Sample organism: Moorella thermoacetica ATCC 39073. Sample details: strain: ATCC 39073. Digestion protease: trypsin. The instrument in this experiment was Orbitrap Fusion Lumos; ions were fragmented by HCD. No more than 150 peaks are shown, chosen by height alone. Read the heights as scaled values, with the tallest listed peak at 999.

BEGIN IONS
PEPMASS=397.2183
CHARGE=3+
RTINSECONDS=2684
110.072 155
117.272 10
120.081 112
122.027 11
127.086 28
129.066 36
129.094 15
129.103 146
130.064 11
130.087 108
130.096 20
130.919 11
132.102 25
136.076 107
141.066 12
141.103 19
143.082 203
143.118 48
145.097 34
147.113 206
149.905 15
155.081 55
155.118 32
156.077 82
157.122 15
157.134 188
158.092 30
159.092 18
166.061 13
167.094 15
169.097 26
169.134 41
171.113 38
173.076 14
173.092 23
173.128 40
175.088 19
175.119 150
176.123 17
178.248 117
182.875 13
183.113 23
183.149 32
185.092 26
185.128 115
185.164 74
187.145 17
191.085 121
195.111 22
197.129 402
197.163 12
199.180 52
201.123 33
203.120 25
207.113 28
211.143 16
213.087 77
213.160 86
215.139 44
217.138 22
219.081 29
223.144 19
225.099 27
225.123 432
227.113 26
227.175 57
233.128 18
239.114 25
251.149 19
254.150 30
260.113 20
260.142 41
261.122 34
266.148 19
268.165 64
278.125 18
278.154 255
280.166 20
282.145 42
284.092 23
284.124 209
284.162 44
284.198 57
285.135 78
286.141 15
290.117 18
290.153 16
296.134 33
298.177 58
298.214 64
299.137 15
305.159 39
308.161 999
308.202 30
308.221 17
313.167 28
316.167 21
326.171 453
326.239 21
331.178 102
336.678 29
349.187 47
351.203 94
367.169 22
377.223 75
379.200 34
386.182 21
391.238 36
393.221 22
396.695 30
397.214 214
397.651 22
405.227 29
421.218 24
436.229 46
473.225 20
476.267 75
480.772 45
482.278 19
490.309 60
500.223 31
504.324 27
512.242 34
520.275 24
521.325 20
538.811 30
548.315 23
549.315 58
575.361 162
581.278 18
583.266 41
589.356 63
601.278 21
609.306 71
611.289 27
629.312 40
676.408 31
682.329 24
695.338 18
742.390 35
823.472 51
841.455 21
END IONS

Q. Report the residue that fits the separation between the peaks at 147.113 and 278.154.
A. A gap of 131.041 fits methionine (M), residue mass 131.040.

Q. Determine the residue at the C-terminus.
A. The residue is lysine (K).

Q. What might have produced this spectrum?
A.
1) AGTHFSVLVMK | almost certain

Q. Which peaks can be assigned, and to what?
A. 278.154 (y2), 147.113 (y1), 110.072 (Imm-H), 129.103 (y1-18), 120.081 (Imm-F), 130.087 (y1-17), 377.223 (y3), 490.309 (y4), 823.472 (y7), 480.772 (y8(2+)), 583.266 (b6-18), 260.142 (y2-18), 129.066 (b2), 676.408 (y6), 682.329 (b7-18), 367.169 (b4), 601.278 (b6)

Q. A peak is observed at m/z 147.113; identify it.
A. The signal at m/z 147.113 is annotated y1: the last residue (K), charge 1+.

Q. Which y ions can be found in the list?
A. y1, y2, y3, y4, y6, y7 and y8.

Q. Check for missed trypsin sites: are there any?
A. It has none.